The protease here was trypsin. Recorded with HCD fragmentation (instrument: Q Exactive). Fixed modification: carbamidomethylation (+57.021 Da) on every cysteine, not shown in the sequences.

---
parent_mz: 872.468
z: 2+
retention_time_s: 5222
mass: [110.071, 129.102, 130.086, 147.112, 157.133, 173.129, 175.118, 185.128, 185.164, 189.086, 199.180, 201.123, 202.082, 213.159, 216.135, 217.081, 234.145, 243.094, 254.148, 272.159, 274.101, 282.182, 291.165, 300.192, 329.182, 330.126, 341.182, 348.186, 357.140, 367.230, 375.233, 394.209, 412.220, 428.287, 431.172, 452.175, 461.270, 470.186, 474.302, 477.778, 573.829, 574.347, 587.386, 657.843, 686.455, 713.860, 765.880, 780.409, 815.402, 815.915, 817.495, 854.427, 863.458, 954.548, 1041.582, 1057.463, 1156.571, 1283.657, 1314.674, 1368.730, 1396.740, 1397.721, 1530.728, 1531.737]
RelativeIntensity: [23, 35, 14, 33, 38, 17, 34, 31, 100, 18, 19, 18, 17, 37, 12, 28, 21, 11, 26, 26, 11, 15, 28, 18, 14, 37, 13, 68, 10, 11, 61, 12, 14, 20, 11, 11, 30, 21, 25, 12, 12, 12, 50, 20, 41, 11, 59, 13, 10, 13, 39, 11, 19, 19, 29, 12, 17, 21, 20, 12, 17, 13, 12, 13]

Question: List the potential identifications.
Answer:
1. ALSNPDRPFTAIIGGSK - 99%

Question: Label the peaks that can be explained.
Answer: y1-H2O (129.10), y1-NH3 (130.09), y1 (147.11), a2 (157.13), b2 (185.13), int. GGS (202.08), y2-H2O (216.14), y2 (234.15), b3-H2O (254.15), b3 (272.16), y3 (291.17), y4 (348.19), int. LSNP (412.22), y5 (461.27), y11²⁺ (573.83), y6 (574.35), y15²⁺ (780.41), precursor-H2O²⁺ (863.46), b12 (1283.66), b13 (1396.74)

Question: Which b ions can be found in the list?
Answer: b2, b3, b12 and b13.